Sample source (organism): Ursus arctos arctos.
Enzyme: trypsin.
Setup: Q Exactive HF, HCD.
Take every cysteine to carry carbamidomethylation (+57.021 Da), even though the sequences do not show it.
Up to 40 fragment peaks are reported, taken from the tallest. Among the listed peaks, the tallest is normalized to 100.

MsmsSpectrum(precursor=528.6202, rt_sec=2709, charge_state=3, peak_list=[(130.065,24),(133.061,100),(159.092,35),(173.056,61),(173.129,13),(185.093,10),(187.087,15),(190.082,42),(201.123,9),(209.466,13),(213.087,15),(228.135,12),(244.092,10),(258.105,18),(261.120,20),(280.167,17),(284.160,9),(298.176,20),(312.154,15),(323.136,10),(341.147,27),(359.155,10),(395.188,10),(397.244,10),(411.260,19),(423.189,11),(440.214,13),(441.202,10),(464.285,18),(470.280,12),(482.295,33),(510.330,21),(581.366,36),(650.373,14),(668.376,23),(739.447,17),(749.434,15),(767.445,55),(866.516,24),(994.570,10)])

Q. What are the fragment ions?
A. 133.061 y1, 159.092 imm. W, 173.056 y2-NH3, 173.129 internal-SI-CO, 185.093 internal-PS, 190.082 y2, 201.123 internal-SI, 228.135 internal-VQ, 244.092 y3-NH3, 261.120 y3, 280.167 internal-PSI-H2O, 284.160 b3, 298.176 internal-PSI, 341.147 internal-QET-H2O, 359.155 internal-QET, 397.244 b4, 411.260 internal-PSIL, 470.280 internal-LAWV, 482.295 internal-PSILA, 510.330 b5, 581.366 b6, 668.376 internal-PSILAW, 739.447 a7, 749.434 b7-H2O, 767.445 b7, 866.516 b8, 994.570 b9

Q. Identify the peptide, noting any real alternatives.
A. VPSILAWVQETVAGN
Conf.: confident, 99%